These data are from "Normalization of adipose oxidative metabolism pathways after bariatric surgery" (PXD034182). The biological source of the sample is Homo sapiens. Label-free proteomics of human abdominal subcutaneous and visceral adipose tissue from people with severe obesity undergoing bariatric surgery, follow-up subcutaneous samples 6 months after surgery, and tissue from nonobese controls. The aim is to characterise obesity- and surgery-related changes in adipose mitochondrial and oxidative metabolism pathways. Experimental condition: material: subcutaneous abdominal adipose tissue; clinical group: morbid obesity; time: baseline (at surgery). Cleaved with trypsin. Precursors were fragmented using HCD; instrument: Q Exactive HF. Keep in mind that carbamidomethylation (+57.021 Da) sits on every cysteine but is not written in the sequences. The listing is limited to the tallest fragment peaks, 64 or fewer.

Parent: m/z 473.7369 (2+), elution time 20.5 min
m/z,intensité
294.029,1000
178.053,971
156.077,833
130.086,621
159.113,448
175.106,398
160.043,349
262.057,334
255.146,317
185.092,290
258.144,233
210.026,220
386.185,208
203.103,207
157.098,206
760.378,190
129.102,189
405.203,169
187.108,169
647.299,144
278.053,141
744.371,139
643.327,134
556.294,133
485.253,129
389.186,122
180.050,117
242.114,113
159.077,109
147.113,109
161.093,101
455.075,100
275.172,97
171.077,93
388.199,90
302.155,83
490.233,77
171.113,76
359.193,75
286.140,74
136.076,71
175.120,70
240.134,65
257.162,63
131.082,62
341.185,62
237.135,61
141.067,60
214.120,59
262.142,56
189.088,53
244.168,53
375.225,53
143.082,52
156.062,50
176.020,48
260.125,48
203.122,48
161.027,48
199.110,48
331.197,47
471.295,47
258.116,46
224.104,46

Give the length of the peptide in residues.
9 residues in total.

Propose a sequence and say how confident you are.
TTTSAVMVH
Certainty: 99%

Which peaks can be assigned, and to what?
- y1, 156.077
- y2, 255.146
- y3, 386.185
- y4, 485.253
- y5, 556.294
- y6, 643.327
- y7, 744.371
- b2, 203.103
- y2-H2O, 237.135
- b2-H2O, 185.092
- b3-H2O, 286.140
- a2, 175.106
- internal SAV-H2O, 240.134
- internal TSA-H2O, 242.114
- internal SAV, 258.144
- internal TSA, 260.125
- internal AVM, 302.155
- internal TSAV, 359.193
- internal SAVM, 389.186

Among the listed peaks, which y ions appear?
y1, y2, y3, y4, y5, y6 and y7.

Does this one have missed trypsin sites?
Count: 0.

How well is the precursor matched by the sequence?
The computed m/z is 473.7368; the error is therefore +0.3 ppm.

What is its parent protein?
Liver carboxylesterase 1 (CES1, P23141), residues 276 to 284.